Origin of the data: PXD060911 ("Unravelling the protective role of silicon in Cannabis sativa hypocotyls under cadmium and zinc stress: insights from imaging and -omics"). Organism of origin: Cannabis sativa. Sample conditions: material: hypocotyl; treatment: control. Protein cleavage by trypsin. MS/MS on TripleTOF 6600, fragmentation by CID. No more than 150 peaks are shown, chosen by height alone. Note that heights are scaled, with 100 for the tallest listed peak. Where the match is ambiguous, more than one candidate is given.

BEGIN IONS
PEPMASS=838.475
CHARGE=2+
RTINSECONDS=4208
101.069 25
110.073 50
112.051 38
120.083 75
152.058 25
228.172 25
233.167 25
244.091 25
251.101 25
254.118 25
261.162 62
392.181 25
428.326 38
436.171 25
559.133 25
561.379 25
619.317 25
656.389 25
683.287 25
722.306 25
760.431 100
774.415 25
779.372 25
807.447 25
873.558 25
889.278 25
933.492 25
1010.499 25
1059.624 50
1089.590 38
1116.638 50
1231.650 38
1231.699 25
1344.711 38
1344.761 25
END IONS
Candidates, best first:
- FLALDGSVLPLVFER: probable
Modifications: none
Chemical formula: C80H126N18O21
Theoretical neutral mass: 1674.9345 Da
Explained intensity: 36%
Species: Cannabis sativa
Measured neutral mass: 1674.935 Da
Annotation: 760.431 is y6 | 1059.624 is y9 | 1116.638 is y10 | 1231.650 is y11 | 1344.761 is y12 | 261.162 is b2 | 233.167 is a2 | 120.083 is immonium F